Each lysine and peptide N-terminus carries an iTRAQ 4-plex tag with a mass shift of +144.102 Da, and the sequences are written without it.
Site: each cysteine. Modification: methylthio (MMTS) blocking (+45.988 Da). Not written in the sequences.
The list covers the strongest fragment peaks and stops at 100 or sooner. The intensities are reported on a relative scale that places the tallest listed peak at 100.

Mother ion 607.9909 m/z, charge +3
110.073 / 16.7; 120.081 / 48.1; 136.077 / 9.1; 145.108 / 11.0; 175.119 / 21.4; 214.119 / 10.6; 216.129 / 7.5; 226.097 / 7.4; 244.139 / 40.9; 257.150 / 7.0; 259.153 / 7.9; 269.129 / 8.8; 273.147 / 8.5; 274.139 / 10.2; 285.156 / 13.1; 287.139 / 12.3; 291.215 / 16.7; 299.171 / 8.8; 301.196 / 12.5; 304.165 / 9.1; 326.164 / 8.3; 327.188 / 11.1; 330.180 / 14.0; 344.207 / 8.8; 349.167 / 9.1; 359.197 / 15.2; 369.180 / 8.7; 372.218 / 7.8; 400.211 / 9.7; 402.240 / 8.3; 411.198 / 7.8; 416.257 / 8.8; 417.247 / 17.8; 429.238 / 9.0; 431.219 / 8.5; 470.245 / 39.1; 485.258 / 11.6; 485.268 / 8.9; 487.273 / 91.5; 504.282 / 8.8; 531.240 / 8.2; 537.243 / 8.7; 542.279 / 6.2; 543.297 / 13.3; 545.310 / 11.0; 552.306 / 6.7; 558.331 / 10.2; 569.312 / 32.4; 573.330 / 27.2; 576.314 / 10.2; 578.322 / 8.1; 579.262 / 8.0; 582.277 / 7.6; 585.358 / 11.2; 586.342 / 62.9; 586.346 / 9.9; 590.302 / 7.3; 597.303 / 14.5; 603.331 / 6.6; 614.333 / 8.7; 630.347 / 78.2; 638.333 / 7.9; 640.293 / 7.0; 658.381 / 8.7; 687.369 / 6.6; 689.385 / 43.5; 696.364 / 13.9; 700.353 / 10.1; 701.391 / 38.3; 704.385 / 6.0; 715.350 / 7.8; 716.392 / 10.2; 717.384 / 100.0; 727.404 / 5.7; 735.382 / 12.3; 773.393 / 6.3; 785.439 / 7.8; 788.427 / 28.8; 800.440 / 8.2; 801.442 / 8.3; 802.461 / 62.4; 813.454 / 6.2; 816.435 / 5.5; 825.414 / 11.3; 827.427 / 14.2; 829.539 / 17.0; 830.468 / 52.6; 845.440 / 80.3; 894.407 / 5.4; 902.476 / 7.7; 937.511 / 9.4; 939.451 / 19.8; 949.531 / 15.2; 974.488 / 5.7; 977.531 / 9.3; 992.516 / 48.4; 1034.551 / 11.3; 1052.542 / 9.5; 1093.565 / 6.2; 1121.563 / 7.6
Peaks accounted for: 175.119 (y1), 304.165 (y2), 417.247 (y3), 573.330 (y5), 630.347 (y6), 701.391 (y7), 788.427 (y8), 845.440 (y9), 992.516 (y10), 487.273 (b3), 244.139 (b3²⁺), 586.342 (b4), 717.384 (b5), 359.197 (b5²⁺), 830.468 (b6), 977.531 (b7), 1034.551 (b8), 287.139 (y2-NH3), 400.211 (y3-NH3), 827.427 (y9-H2O), 974.488 (y10-H2O), 470.245 (b3-NH3), 569.312 (b4-NH3), 700.353 (b5-NH3), 813.454 (b6-NH3), 689.385 (a5), 214.119 (GGV internal), 285.156 (AGGV internal), 120.081 (imm(F)), 145.108 (whole tag)
Top hit: RADVMLFGSAGGVIER - firm
Modified residues: only the fixed ones; Monoisotopic mass: 1820.9689 Da; Error: -9.9 ppm; Share of listed intensity explained: 58%; Bonds covered: 12 of 15; Protein match: Ribose-5-phosphate isomerase A (rpiA, B5ENJ5); Location: 202-217; Organism: Acidithiobacillus ferrooxidans; Neutral mass: 1820.951 Da

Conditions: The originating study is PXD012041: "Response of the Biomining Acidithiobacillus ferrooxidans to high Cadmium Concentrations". The sample is from Acidithiobacillus ferrooxidans ATCC 53993. Digestion of the proteins employed trypsin. Data acquired on TripleTOF 5600.